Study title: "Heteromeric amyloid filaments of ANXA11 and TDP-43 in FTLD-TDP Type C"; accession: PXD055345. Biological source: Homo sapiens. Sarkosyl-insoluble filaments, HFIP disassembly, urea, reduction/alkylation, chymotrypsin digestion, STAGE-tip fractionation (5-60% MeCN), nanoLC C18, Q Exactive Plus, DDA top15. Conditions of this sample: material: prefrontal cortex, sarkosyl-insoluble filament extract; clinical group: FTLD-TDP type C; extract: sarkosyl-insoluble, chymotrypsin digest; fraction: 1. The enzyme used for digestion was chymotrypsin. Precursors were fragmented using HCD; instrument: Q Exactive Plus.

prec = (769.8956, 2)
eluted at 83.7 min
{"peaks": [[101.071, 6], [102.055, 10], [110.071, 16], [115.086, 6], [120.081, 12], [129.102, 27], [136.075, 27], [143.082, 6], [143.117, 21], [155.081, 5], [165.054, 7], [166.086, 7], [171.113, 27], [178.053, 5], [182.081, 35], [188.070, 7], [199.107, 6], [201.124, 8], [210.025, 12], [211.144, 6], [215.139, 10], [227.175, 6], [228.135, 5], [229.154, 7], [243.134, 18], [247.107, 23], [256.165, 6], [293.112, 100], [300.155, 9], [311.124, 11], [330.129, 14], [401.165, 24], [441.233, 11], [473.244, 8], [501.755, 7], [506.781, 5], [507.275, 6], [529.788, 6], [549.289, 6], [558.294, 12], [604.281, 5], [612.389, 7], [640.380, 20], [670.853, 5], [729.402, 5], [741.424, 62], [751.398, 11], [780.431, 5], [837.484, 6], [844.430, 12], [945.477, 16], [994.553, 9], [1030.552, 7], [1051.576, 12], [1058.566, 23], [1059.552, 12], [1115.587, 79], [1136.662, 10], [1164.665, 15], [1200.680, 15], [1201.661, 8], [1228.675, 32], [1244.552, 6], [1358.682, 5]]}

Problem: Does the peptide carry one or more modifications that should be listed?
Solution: Yes. To report: oxidation on M7.

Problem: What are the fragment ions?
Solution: y1 182.081, y2 311.124, b2 143.082, b3 256.165, b7 729.402, b8 844.430, b9 945.477, b9++ 473.244, b10 1058.566, b10++ 529.788, b11 1115.587, b11++ 558.294, b12 1228.675, y2-H2O 293.112, b8-CH4SO 780.431, b11-H2O++ 549.289, b12-CH4SO 1164.665, b13-NH3++ 670.853, a2 115.086, a12 1200.680, int(LG-CO) 143.117, int(LG) 171.113, int(TL) 215.139, int(IE) 243.134, int(GIE) 300.155, imm E 102.055, imm Y 136.075

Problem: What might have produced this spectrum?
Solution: AAIVRAM(ox)DTLGIEY [near certain]

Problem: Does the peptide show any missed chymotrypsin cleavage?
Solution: 1, located after L10.

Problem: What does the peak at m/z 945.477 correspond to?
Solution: Assignment for m/z 945.477: b9, i.e. the first 9 residues (AAIVRAMDT), charge 1+.